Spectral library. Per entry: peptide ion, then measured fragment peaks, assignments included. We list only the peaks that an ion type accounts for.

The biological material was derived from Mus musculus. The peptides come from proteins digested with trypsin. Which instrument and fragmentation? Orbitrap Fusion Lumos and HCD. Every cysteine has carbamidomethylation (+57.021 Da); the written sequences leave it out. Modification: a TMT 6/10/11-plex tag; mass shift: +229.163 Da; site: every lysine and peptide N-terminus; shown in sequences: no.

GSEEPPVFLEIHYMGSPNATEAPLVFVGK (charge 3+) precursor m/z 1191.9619
120.081 207 F immonium
211.144 65 int(PL)
212.103 58 int(PN)
230.170 234 intact tag
233.165 57 int(FL-CO)
243.134 56 int(LE)
251.150 53 int(IH)
261.160 73 int(FL)
273.135 118 int(HY-CO)
283.140 71 int(PNA)
294.181 63 int(PPV)
301.130 116 int(HY)
310.213 78 int(PLV)
374.224 70 b2
376.276 173 y1
390.202 83 int(FLE)
433.297 440 y2
441.250 80 int(PPVF)
457.281 65 int(PVFL)
475.272 83 a3
503.267 251 b3
532.366 219 y3
554.333 49 int(PPVFL)
584.268 53 int(PNATEA)
604.314 207 a4
632.309 999 b4
679.434 430 y4
683.377 204 int(PPVFLE)
729.362 240 b5
778.503 195 y5
782.914 184 b12^2
783.416 240 b12^2+i
864.446 90 b13^2
864.947 116 b13^2+i
897.487 159 a7
925.483 900 b7
988.639 650 y7
1044.556 82 a8
1059.676 225 y8
1072.551 518 b8
1185.635 169 b9
1188.719 80 y9
1286.681 61 a10
1289.766 70 y10
1290.770 71 y10+i
1314.677 647 b10
1427.761 398 b11
1428.765 483 b11+i
1564.820 54 b12
1571.898 117 y13
1572.901 154 y13+i
Certainty: almost certain, 99%

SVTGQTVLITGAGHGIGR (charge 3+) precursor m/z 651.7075
175.119 50 y1
186.087 38 int(GQ)
195.088 32 int(GH)
230.170 45 intact tag
270.156 41 y5^2
298.667 37 y6^2
317.202 45 b1
323.146 35 int(GAGH)
362.696 57 y8^2
388.276 37 a2
402.246 120 y4
413.220 68 y9^2
416.271 166 b2
499.308 37 b3-H2O
517.319 307 b3
539.305 72 y5
574.340 233 b4
596.327 162 y6
667.364 98 y7
674.404 109 a5
702.399 590 b5
724.385 498 y8
775.451 108 a6
785.436 616 b6-H2O
803.446 779 b6
807.422 50 y9-H2O
808.407 45 y9-NH3
825.433 999 y9
874.520 91 a7
884.504 122 b7-H2O
885.495 31 b7-NH3
902.514 481 b7
920.506 38 y10-H2O
921.491 34 y10-NH3
938.516 596 y10
1015.599 282 b8
1033.590 36 y11-H2O
1034.577 30 y11-NH3
1051.600 460 y11
1150.668 65 y12
Certainty: almost certain, 99%

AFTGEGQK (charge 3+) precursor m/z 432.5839
120.081 198 F immonium
141.066 61 int(TG-H2O)
159.077 32 int(TG)
169.061 99 int(GE-H2O)
186.087 53 int(GQ)
187.071 80 int(GE)
230.170 448 intact tag
244.158 93 y2-NH3^2
273.213 155 a1
301.208 560 b1
359.249 22 y1-NH3
376.276 999 y1
420.281 145 a2
448.276 426 b2
486.325 18 y2-H2O
487.308 336 y2-NH3
504.335 131 y2
521.329 97 a3
531.314 149 b3-H2O
544.330 108 y3-NH3
549.324 308 b3
561.356 254 y3
578.351 62 a4
588.335 62 b4-H2O
606.346 486 b4
672.388 24 y4-H2O
690.398 21 y4
707.393 137 a5
735.388 112 b5
792.409 30 b6
Certainty: almost certain, 99%

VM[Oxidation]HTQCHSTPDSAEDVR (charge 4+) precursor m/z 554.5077
158.092 38 y1-NH3
175.119 157 y1
185.092 64 int(PD-CO)
213.087 109 int(PD)
257.161 62 y2-NH3
270.102 42 int(CH-CO)
274.187 999 y2
282.108 41 int(PDS-H2O)
298.097 36 int(CH)
300.119 62 int(PDS)
301.244 127 a1
329.239 69 b1
389.215 96 y3
412.276 80 b2-CH4SO
421.724 47 b5^2
444.707 65 y8^2
476.274 67 b2
501.739 82 b6^2
518.257 126 y4
549.335 55 b3-CH4SO
570.269 77 b7^2
589.295 108 y5
604.779 64 b8-H2O^2
605.281 89 b8-H2O^2+i
613.333 58 b3
613.784 41 b8^2
615.226 66 int(PDSAED)
655.304 36 b9-H2O^2
655.805 52 b9-H2O^2+i
676.326 467 y6
773.345 44 y7-H2O
778.441 64 b5-CH4SO
791.353 347 y7
842.438 64 b5
870.395 48 y8-H2O
888.406 388 y8
938.471 76 b6-CH4SO
1002.470 65 b6
Certainty: almost certain, 99%

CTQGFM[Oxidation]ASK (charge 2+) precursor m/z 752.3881
230.170 218 intact tag
362.206 57 a1
376.276 122 y1
390.201 89 b1
463.254 31 a2
463.308 62 y2
491.249 56 b2
534.345 60 y3
591.312 31 a3
617.382 87 y4-CH4SO
619.307 61 b3
658.324 17 b4-H2O
676.329 74 b4
720.390 999 precursor-CH4SO^2
764.451 34 y5-CH4SO
795.402 291 a5
821.472 112 y6-CH4SO
823.397 94 b5
906.434 52 b6-CH4SO
949.532 33 y7-CH4SO
977.472 48 b7-CH4SO
1050.577 84 y8-CH4SO
1064.504 35 b8-CH4SO
Certainty: almost certain, 99%